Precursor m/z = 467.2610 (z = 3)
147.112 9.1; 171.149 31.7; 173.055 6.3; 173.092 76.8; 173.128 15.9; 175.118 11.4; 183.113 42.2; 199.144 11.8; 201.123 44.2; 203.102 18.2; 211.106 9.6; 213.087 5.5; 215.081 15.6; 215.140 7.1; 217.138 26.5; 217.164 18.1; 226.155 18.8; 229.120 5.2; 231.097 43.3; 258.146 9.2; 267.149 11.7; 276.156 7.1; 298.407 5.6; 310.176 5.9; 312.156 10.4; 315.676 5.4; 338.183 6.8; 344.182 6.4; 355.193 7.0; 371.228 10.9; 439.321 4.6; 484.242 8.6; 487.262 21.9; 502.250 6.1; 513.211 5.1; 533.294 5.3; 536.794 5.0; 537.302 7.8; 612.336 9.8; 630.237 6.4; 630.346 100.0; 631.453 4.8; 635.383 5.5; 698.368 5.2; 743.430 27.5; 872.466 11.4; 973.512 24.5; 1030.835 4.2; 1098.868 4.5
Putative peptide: EVVVTEIPKEEK - high
Protein: 60 kDa heat shock protein, mitochondrial (HSPD1, P10809)
Position in protein: 543-554
Species: Homo sapiens
Peptide ends: one end was not made by the enzyme
Interpreted peaks: 630.346 -> y5; 201.123 -> a2; 231.097 -> internal TE; 171.149 -> internal VV-CO; 743.430 -> y6; 973.512 -> y8; 487.262 -> y8²⁺; 226.155 -> internal PK; 203.102 -> y3²⁺; 199.144 -> internal VV; 267.149 -> y4²⁺; 872.466 -> y7; 612.336 -> y5-H2O; 211.106 -> b2-H2O; 258.146 -> y2-H2O; 147.112 -> y1; 484.242 -> internal PKEE; 276.156 -> y2; 344.182 -> internal TEI; 310.176 -> b3-H2O; 213.087 -> internal TE-H2O; 315.676 -> y5²⁺; 533.294 -> y4; 229.120 -> b2; 536.794 -> y9²⁺

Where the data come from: Species: Homo sapiens. Conditions of this sample: material: cells; extract: streptavidin pull-down of biotinylated proteins. The digest was prepared with trypsin. The mass spectrometer was Q Exactive HF. The peak lists were processed by MaxQuant, which moves fragments of known charge to their 1+ m/z.